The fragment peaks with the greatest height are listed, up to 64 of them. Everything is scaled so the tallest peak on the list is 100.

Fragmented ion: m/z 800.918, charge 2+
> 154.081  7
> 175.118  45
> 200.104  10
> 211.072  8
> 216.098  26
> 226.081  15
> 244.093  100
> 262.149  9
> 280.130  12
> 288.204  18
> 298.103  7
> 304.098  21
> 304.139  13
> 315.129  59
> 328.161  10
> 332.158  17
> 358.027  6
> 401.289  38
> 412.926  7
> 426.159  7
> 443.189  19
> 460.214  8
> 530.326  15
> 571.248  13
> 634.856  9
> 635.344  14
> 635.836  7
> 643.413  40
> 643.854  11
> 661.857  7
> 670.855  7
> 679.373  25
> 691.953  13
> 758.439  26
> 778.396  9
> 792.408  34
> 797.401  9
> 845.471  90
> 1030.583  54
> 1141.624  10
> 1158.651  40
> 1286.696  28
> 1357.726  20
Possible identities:
1. NEAQQK(+57.02)SDLELLR (prob. 0.90)
Formula: C66H113N21O25
Calculated monoisotopic mass: 1599.8216 Da
Intensity explained: 84%
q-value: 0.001
Precursor neutral mass: 1599.821 Da
Residues the ladder does not order: N1-E2
Marked peaks: y1 175.118, y2 288.204, y3 401.289, y4 530.326, y5 643.413, y6 758.439, y7 845.471, y8 1030.583, y9 1158.651, y10 1286.696, y10²⁺ 643.854, y11 1357.726, y11²⁺ 679.373, b2 244.093, b3 315.129, b4 443.189, b5 571.248, y9-NH3 1141.624, y10-H2O²⁺ 634.856, y10-NH3²⁺ 635.344, y11-NH3²⁺ 670.855, b2-H2O 226.081, b3-NH3 298.103, b4-NH3 426.159, a2 216.098, p-NH3²⁺ 792.408, internal AQ 200.104, internal AQQ 328.161

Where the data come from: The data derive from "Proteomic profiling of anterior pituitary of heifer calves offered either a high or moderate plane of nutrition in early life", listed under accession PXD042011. Source species: Bos taurus. Frozen pituitary tissue was bead-homogenised and the protein extracted, then digested with the PreOmics iST kit. Label-free LC-MS/MS used an M-Class UPLC coupled to a Q Exactive HF-X in random order. Proteins were quantified with MaxQuant. Conditions of this sample: material: anterior pituitary; time: 21 weeks of age. Protein cleavage by trypsin. Fragmented by HCD.